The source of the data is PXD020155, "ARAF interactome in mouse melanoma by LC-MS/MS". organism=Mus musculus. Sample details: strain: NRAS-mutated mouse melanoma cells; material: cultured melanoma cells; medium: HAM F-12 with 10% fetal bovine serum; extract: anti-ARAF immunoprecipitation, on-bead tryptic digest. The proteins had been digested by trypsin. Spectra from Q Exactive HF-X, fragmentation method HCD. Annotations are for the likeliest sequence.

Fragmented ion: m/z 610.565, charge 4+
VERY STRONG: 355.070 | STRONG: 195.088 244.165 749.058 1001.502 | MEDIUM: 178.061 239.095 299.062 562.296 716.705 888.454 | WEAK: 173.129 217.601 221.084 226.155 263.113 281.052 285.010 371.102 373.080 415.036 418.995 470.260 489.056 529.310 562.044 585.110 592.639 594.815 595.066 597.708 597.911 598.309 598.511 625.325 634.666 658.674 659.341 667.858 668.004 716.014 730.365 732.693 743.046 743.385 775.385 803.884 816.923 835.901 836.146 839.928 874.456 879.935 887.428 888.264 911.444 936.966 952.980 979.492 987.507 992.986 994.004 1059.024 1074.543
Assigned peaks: 749.058 -> y20+++ | 195.088 -> b2 | 244.165 -> y2 | 716.705 -> y19+++ | 562.296 -> y20++++ isotope | 562.044 -> y20++++ | 470.260 -> y4 | 226.155 -> y2-H2O | 1074.543 -> y19++ | 911.444 -> y9 | 732.693 -> b20+++
Call: GHPPTQILNREREPGSAEPEPK [0.60]
Measured neutral mass: 2438.231 Da